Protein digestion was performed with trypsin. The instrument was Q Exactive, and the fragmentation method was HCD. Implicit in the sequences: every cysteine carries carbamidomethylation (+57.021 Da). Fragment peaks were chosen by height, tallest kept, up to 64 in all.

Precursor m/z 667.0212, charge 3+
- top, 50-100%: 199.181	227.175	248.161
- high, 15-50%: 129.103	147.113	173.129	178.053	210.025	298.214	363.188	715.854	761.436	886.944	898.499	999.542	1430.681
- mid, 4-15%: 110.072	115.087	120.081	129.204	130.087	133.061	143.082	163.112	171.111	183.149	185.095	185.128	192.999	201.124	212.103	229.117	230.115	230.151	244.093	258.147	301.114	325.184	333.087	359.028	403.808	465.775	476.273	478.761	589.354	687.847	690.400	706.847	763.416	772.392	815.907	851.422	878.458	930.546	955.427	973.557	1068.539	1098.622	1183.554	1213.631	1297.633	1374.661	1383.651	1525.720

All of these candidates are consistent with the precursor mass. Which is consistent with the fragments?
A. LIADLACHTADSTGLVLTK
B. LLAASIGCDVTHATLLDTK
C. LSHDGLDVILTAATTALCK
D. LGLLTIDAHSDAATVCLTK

B - LLAASIGCDVTHATLLDTK.

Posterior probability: 99%
Identified fragments: 147.113 = y1+ | 248.161 = y2+ | 363.188 = y3+ | 476.273 = y4+ | 589.354 = y5+ | 690.400 = y6+ | 761.436 = y7+ | 898.499 = y8+ | 999.542 = y9+ | 1098.622 = y10+ | 1213.631 = y11+ | 1430.681 = y13+ | 715.854 = y13++ | 772.392 = y14++ | 815.907 = y15++ | 851.422 = y16++ | 886.944 = y17++ | 227.175 = b2+ | 298.214 = b3+ | 129.103 = y1-H2O+ | 130.087 = y1-NH3+ | 230.151 = y2-H2O+ | 706.847 = y13-H2O++ | 199.181 = a2+ | 115.087 = int. AA-CO | 143.082 = int. AA | 171.111 = int. IG | 173.129 = int. SI-CO | 185.128 = int. LA | 201.124 = int. SI | 212.103 = int. AAS-H2O | 229.117 = int. LD | 230.115 = int. AAS | 258.147 = int. SIG | 333.087 = int. GCD | 110.072 = imm H